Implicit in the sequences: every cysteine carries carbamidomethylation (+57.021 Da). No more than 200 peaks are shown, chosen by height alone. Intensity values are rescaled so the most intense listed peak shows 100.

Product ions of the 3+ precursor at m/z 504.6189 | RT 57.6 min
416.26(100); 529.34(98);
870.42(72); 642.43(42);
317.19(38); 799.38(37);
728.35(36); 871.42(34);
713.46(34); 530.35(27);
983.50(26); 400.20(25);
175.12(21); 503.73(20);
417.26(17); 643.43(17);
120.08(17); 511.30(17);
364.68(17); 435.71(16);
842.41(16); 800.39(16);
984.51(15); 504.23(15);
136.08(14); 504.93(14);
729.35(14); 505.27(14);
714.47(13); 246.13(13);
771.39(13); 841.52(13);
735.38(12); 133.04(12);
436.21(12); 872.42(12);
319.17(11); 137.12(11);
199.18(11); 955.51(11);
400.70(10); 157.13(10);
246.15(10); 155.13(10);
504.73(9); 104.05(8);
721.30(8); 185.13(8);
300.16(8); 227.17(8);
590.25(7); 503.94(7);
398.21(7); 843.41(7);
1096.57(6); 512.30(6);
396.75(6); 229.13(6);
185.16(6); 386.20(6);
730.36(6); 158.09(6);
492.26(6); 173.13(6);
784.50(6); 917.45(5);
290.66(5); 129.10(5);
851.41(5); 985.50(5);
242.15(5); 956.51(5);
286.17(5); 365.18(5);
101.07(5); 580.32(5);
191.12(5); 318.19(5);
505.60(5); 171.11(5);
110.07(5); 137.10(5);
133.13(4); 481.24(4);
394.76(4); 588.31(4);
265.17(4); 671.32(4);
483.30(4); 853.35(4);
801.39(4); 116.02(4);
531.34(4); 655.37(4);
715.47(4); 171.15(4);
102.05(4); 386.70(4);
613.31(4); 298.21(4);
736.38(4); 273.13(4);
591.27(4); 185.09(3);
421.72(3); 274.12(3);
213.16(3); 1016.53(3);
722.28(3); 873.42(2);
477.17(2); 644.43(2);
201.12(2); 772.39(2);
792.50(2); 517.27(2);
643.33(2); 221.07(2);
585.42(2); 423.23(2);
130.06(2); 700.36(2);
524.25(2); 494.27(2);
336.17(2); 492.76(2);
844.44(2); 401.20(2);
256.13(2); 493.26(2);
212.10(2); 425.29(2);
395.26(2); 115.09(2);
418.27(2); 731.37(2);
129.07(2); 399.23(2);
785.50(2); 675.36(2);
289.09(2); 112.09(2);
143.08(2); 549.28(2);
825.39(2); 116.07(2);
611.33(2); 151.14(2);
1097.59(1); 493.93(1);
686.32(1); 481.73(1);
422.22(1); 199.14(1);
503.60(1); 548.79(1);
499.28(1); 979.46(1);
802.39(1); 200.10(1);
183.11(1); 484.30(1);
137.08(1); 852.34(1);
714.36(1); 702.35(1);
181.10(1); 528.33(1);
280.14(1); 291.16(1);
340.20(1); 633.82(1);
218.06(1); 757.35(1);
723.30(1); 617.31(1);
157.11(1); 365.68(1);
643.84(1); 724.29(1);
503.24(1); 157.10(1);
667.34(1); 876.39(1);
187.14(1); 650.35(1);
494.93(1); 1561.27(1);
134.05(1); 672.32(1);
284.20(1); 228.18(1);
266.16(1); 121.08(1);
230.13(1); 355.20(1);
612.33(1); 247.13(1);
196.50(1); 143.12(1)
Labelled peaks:
101.07,internal-GA-CO
112.09,imm(R-NH3)
115.09,internal-AA-CO
129.07,internal-GA
133.04,imm(C(cam))
134.05,imm(C(cam)) 13C
143.08,internal-AA
143.12,internal-GL-CO
157.10,internal-PS-CO
157.11,y1-H2O
157.13,internal-AL-CO
158.09,y1-NH3
171.11,internal-GL
175.12,y1
185.09,internal-PS
185.13,internal-AL
185.16,internal-LV-CO
199.18,internal-LL-CO
200.10,internal-GAA
213.16,internal-LV
218.06,internal-CG
227.17,internal-LL
228.18,internal-LL 13C
229.13,y2-NH3
230.13,y2-NH3 13C
246.13,internal-LC-CO
246.15,y2
247.13,internal-LC-CO 13C
265.17,y5²⁺
274.12,internal-LC
284.20,internal-LVA
289.09,internal-CGA
298.21,internal-ALL
300.16,y3-NH3
317.19,y3
318.19,y3 13C
336.17,b6²⁺
355.20,internal-PSGL
364.68,b7²⁺
365.18,b7²⁺ 13C
365.68,b7²⁺ 13C2
398.21,b4
399.23,y4-NH3
400.20,b8²⁺
400.70,b8²⁺ 13C
401.20,b8²⁺ 13C2
416.26,y4
417.26,y4 13C
418.27,y4 13C2
435.71,b9²⁺
436.21,b9²⁺ 13C
483.30,a5
484.30,a5 13C
492.26,b10²⁺
492.76,b10²⁺ 13C
493.26,b10²⁺ 13C2
494.27,b5-NH3
511.30,b5
512.30,b5 13C
529.34,y5
530.35,y5 13C
531.34,y5 13C2
548.79,b11²⁺
642.43,y6
643.33,a6
643.43,y6 13C
644.43,y6 13C2
671.32,b6
672.32,b6 13C
713.46,y7
714.47,y7 13C
715.47,y7 13C2
728.35,b7
729.35,b7 13C
730.36,b7 13C2
771.39,a8
772.39,a8 13C
784.50,y8
785.50,y8 13C
799.38,b8
800.39,b8 13C
801.39,b8 13C2
802.39,b8 13C3
841.52,y9
870.42,b9
871.42,b9 13C
872.42,b9 13C2
873.42,b9 13C3
955.51,a10
956.51,a10 13C
983.50,b10
984.51,b10 13C
Candidate peptides:
#1 RPSGLCGAALLVAAR: 0.99
Modified residues: only the fixed ones
Matched intensity: 71%
Bond coverage: 11 of 14
Protein: Transcription factor IIIB 90 kDa subunit (BRF1, Q92994)
Measured neutral mass: 1510.835 Da

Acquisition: The sample was sourced from Homo sapiens. Sample conditions: extract: whole proteome; method: triplex SILAC (light/medium/heavy), basic reversed-phase fractionation, Q Exactive; silac mix: light lenalidomide 1 uM, medium lenalidomide 10 uM, heavy DMSO; fraction: 18. Proteolysis was carried out with trypsin. The data were collected using HCD fragmentation.